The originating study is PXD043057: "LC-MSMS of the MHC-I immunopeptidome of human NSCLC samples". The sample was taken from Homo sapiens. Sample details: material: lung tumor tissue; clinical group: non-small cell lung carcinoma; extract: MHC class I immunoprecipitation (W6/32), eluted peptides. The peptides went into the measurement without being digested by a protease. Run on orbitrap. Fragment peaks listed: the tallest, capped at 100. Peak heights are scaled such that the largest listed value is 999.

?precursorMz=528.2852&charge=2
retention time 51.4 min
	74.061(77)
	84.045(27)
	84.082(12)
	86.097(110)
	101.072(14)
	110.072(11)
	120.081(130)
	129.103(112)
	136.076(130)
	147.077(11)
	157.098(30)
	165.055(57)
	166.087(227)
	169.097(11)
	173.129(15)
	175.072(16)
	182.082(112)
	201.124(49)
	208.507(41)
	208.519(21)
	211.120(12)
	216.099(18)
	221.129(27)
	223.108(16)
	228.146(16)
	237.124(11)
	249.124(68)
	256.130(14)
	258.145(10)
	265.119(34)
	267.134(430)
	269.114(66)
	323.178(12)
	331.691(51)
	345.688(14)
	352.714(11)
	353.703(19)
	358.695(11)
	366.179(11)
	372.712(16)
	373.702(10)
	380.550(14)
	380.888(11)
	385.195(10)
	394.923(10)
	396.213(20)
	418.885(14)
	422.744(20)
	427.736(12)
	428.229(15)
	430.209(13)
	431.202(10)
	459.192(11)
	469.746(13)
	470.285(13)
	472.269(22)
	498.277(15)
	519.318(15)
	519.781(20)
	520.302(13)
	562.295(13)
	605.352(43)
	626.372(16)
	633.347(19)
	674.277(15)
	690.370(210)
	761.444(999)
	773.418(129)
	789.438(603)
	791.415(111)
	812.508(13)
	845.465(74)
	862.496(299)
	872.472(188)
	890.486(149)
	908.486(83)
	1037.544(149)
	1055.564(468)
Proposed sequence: ARKNYGVTF, near certain
PTMs: none; Formula: C48H74N14O13; Precursor error: -0.1 ppm; Share of listed intensity explained: 69%; Cleavages seen: 6 of 8; Protein match: Probable glutathione peroxidase 8 (GPX8, Q8TED1); Location: 126-134; Organism: Homo sapiens; Precursor neutral mass: 1054.556 Da; Stretches of unproven order: A1-R2, K3-N4
Interpreted peaks: imm(T) 74.061, imm(K-NH3) 84.082, imm(F) 120.081, imm(Y) 136.076, y1 166.087, b2-NH3 211.120, b2 228.146, y2-H2O 249.124, internal GVT 258.145, y2 267.134, b6 2+ 345.688, b4 470.285, a5 605.352, b5 633.347, b6 690.370, a7 761.444, b7 789.438, a8 862.496, b8-H2O 872.472, b8 890.486, prec 1055.564